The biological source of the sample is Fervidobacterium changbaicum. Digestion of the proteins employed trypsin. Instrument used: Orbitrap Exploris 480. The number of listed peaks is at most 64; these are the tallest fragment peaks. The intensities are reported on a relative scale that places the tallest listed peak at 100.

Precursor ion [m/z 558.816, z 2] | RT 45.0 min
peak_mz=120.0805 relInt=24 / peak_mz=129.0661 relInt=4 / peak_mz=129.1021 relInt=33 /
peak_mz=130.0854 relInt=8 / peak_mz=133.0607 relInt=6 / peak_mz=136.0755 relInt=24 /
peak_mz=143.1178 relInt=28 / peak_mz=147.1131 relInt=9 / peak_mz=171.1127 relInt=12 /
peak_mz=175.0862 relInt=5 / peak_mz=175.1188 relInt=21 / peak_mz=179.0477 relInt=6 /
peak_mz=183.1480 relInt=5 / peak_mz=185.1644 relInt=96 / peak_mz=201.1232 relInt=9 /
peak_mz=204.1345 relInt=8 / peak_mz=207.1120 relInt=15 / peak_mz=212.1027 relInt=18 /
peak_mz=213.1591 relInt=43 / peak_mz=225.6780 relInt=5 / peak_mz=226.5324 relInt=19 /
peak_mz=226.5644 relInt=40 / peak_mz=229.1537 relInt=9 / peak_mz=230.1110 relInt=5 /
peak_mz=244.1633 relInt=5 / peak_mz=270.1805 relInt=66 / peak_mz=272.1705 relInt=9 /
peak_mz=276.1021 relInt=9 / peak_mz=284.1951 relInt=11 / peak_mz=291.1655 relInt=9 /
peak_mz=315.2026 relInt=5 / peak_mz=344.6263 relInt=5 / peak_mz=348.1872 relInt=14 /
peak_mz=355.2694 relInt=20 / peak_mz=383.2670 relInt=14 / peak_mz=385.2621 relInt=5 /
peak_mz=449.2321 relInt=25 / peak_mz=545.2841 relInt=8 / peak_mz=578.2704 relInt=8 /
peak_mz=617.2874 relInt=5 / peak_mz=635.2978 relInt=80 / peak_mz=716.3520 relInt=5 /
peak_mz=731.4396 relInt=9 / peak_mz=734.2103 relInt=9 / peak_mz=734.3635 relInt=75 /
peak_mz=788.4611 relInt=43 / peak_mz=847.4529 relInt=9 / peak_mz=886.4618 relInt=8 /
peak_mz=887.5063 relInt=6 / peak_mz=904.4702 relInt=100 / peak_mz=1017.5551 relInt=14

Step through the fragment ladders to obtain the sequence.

The precursor appears at m/z 558.816 with charge 2+; its neutral mass is 1115.617 Da.

Starting from water plus a proton (19.018), the y series reads from the C-terminus:
y1 147.1131: +128.0953 = K
y2 204.1345: +57.0214 = G
y3 291.1655: +87.0310 = S
y4 348.1872: +57.0217 = G
y5 449.2321: +101.0449 = T
y6 578.2704: +129.0383 = E
y7 635.2978: +57.0274 = G
y8 734.3635: +99.0657 = V
y9 847.4529: +113.0894 = L/I
y10 904.4702: +57.0173 = G
y11 1017.5551: +113.0849 = L/I
MH+ minus the last y ion: 99.07 = V

b series, N-terminal residue first, counted from a proton (1.007):
b2 213.1591: +212.1518 = a gap that fits L/I + V (order open)
b3 270.1805: +57.0214 = G
b4 383.2670: +113.0865 = L/I

The matching peptide is VLGIVGETGSGK; 1115.619 Da is its calculated mass. Telling L from I takes more than these masses.

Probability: 99%
Peak identities: 129.10 = y1-H2O+ | 130.09 = y1-NH3+ | 143.12 = LG-CO internal | 147.11 = y1+ | 171.11 = LG internal | 185.16 = a2+ | 204.13 = y2+ | 213.16 = b2+ | 270.18 = b3+ | 284.20 = LGI internal | 291.17 = y3+ | 348.19 = y4+ | 355.27 = a4+ | 383.27 = b4+ | 449.23 = y5+ | 578.27 = y6+ | 617.29 = y7-H2O+ | 635.30 = y7+ | 716.35 = y8-H2O+ | 734.36 = y8+ | 847.45 = y9+ | 886.46 = y10-H2O+ | 904.47 = y10+ | 1017.56 = y11+